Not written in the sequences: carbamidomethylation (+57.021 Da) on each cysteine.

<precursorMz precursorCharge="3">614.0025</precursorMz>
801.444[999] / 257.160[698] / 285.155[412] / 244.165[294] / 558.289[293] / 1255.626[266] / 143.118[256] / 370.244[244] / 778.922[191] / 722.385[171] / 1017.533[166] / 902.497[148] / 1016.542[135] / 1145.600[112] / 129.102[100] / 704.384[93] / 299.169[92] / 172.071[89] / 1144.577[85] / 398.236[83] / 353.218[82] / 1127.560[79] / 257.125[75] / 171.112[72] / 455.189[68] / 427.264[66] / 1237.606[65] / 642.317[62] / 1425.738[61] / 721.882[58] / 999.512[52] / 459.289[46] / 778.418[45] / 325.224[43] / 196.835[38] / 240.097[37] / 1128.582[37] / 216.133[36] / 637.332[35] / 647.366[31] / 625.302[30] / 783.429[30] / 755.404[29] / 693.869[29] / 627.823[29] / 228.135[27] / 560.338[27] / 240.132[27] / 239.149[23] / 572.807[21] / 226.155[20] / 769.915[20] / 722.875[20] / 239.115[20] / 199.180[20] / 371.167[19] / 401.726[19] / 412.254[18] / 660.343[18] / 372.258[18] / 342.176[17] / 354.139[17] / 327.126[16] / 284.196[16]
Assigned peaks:
- 244.165: y2 +PK
- 372.258: y3 +K
- 459.289: y4 +S
- 560.338: y5 +T
- 647.366: y6 +S
- 704.384: y7 +G
- 801.444: y8 +P
- 902.497: y9 +T
- 1016.542: y10 +N
- 1144.577: y11 +Q
- 572.807: y11++
- 721.882: y14++ +GIQ
- 778.418: y15++ +L
- 172.071: b3 +GGG
- 285.155: b4 +I
- 398.236: b5 +L
- 129.102: y1-H2O
- 226.155: y2-H2O
- 783.429: y8-H2O
- 999.512: y10-NH3
- 1127.560: y11-NH3
- 1255.626: y12-NH3
- 627.823: y12-H2O++
- 1425.738: y14-NH3
- 769.915: y15-NH3++
- 257.160: a4
- 370.244: a5
- 143.118: int. GI-CO
- 171.112: int. GI
- 216.133: int. SK
- 228.135: int. GGI
- 257.125: int. QQ
- 284.196: int. GIL
- 299.169: int. GIQ
- 371.167: int. QQN
- 412.254: int. LGIQ
- 558.289: int. PGSTSK
Likeliest peptide: GGGILGIQQNTPGSTSKPK
Assignment confidence: confident, 99%
Modifications: none; Elemental formula: C78H134N24O27; Bond coverage: 13 of 18; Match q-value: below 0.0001; Measured neutral mass: 1838.986 Da; Residues whose order the peaks leave open: G6-Q8, P18-K19

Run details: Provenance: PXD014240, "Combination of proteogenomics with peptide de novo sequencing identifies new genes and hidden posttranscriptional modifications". The sample originates from Sordaria macrospora. Sample details: strain: R19027 (wild type); genotype: wild type; genome: PRJNA391581; material: mycelium; time: 7 days; medium: BMM liquid medium; method: trypsin digestion, pH 8. Digestion: trypsin.